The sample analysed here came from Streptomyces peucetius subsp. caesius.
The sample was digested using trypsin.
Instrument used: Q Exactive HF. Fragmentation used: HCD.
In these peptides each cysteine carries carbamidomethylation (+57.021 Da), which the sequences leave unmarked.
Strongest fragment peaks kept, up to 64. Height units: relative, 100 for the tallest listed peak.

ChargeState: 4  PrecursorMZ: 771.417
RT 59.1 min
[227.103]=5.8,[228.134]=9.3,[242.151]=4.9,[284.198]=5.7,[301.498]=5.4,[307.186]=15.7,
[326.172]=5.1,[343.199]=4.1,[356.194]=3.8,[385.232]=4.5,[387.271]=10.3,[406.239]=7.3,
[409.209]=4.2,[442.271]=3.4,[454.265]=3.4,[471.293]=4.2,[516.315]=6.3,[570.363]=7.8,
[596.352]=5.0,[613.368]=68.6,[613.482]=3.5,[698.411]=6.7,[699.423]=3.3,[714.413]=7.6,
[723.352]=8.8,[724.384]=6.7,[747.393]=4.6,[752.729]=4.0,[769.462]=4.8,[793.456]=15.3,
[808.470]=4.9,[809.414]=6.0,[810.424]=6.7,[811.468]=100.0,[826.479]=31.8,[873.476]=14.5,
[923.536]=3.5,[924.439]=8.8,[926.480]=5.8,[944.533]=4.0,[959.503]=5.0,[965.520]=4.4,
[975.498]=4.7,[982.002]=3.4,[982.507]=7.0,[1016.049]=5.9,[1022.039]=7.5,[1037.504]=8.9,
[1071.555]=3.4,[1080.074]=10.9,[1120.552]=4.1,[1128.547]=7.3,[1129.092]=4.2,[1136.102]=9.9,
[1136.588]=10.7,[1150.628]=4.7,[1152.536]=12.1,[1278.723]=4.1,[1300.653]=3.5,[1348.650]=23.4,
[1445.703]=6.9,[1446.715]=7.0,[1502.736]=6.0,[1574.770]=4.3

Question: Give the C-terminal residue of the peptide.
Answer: That is arginine (R).

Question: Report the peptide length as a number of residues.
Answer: 27 residues long.

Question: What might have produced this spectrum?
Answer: KTLQVQAGPPVDLDRFYDLDPTPEVLR
Chance of being right: 0.90
Also possible: none found

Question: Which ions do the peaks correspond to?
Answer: y3 at 387.271; y4 at 516.315; y5 at 613.368; y5 2+ at 307.186; y6 at 714.413; y7 at 811.468; y7 2+ at 406.239; y8 at 926.480; y16 2+ at 982.507; y19 2+ at 1129.092; b4 at 471.293; b5 at 570.363; b6 at 698.411; b7 at 769.462; b7 2+ at 385.232; b8 at 826.479; b9 at 923.536; b20 2+ at 1136.588; y5-NH3 at 596.352; y7-H2O at 793.456; y11-NH3 at 1300.653; y12-H2O at 1446.715; y18-H2O 2+ at 1071.555; y19-NH3 2+ at 1120.552; b4-NH3 at 454.265; b8-H2O at 808.470; int PE at 227.103; int QV at 228.134; int LQ at 242.151; int LDP at 326.172; int TLQ at 343.199; int QVQ at 356.194; int PPVD at 409.209